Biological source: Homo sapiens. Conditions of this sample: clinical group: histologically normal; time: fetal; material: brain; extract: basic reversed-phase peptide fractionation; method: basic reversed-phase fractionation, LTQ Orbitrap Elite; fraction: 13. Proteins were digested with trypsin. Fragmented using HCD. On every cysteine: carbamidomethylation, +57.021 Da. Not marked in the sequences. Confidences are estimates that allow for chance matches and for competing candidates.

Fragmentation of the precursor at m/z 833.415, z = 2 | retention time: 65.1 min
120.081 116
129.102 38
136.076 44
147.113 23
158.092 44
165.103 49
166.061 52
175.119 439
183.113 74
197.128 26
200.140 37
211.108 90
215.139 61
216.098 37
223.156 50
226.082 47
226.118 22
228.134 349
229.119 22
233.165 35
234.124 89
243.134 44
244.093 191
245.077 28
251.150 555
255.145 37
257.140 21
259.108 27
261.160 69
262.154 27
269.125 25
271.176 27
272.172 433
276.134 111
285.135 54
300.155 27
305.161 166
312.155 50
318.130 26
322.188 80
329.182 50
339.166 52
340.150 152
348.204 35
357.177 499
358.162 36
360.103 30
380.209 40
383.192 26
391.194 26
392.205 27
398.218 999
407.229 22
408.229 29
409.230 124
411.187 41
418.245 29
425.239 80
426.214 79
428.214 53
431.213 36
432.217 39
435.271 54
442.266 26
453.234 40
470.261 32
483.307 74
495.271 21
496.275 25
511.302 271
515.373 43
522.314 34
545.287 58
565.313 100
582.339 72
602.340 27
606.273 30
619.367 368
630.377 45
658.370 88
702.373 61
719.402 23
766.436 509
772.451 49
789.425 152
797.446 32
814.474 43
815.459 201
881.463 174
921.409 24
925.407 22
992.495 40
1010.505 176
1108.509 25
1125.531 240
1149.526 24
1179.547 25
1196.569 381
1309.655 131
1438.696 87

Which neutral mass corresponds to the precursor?
With 1.00728 as the proton mass, (m/z − 1.00728) × 2 = 1664.815 Da.

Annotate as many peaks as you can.
175.119 -> y(1); 272.172 -> y(2); 409.230 -> y(3); 522.314 -> y(4); 619.367 -> y(5); 766.436 -> y(6); 881.463 -> y(7); 1010.505 -> y(8); 1125.531 -> y(9); 1196.569 -> y(10); 1309.655 -> y(11); 1438.696 -> y(12); 228.134 -> b(2); 357.177 -> b(3); 470.261 -> b(4); 158.092 -> y(1)-NH3; 255.145 -> y(2)-NH3; 392.205 -> y(3)-NH3; 602.340 -> y(5)-NH3; 992.495 -> y(8)-H2O; 1108.509 -> y(9)-NH3; 1179.547 -> y(10)-NH3; 211.108 -> b(2)-NH3; 339.166 -> b(3)-H2O; 340.150 -> b(3)-NH3; 453.234 -> b(4)-NH3; 200.140 -> a(2); 329.182 -> a(3); 442.266 -> a(4); 215.139 -> EL-CO internal; 216.098 -> NE-CO internal; 223.156 -> LH-CO internal; 226.082 -> NE-H2O internal; 243.134 -> EL internal; 244.093 -> NE internal; 245.077 -> DQ(deam) internal; 251.150 -> LH internal; 300.155 -> LAD internal; 348.204 -> PLH internal; 360.103 -> DQ(deam)D internal; 428.214 -> NELA internal; 495.271 -> FPLH internal; 120.081 -> imm F

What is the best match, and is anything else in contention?
LNELADQ(deam)DFPLHPR (0.99)

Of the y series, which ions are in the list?
y1, y2, y3, y4, y5, y6, y7, y8, y9, y10, y11 and y12.

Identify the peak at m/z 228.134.
The m/z 228.134 peak is b(2), meaning the first 2 residues (LN), charge 1+.